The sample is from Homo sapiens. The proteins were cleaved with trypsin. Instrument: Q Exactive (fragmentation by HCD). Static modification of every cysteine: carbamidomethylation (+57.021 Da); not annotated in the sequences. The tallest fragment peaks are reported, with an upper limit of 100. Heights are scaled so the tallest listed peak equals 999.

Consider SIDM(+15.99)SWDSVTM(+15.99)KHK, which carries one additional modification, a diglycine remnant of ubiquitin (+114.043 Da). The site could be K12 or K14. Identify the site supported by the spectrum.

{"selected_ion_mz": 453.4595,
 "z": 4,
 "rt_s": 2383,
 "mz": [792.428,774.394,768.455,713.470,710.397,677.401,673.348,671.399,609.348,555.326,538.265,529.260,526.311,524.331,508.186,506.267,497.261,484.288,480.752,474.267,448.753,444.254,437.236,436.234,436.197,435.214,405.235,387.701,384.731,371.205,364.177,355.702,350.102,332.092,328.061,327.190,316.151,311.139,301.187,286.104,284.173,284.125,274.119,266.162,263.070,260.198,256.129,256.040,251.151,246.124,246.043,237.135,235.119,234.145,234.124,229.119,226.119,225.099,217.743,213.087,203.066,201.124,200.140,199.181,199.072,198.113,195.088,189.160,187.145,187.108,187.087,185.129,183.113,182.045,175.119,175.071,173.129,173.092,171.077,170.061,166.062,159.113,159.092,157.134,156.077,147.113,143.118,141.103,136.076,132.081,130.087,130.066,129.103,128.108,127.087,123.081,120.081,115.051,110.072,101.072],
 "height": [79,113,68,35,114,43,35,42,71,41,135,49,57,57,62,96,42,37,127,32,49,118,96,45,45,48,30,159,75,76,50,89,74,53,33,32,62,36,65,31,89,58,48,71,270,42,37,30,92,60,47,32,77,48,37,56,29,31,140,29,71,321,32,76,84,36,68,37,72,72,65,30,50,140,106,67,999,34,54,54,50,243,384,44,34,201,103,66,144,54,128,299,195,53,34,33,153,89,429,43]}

K12 is the site: SIDM(+15.99)SWDSVTM(+15.99)K(+114.04)HK. The fragment evidence, y_1 at 147.113 and y_2 at 284.173, agrees with K12 but not with K14.

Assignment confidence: very strong
Labelled peaks: 147.113 (y_1); 284.173 (y_2); 526.311 (y_3); 673.348 (y_4); 774.394 (y_5); 387.701 (y_5^2+); 437.236 (y_6^2+); 480.752 (y_7^2+); 538.265 (y_8^2+); 201.124 (b_2); 316.151 (b_3); 129.103 (y_1-H2O); 130.087 (y_1-NH3); 266.162 (y_2-H2O); 609.348 (y_4-CH4SO); 710.397 (y_5-CH4SO); 355.702 (y_5-CH4SO^2+); 405.235 (y_6-CH4SO^2+); 448.753 (y_7-CH4SO^2+); 506.267 (y_8-CH4SO^2+); 529.260 (y_8-H2O^2+); 183.113 (b_2-H2O); 173.129 (a_2); 332.092 (internal DM(+15.99)S-H2O); 350.102 (internal DM(+15.99)S); 110.072 (immonium H); 159.092 (immonium W)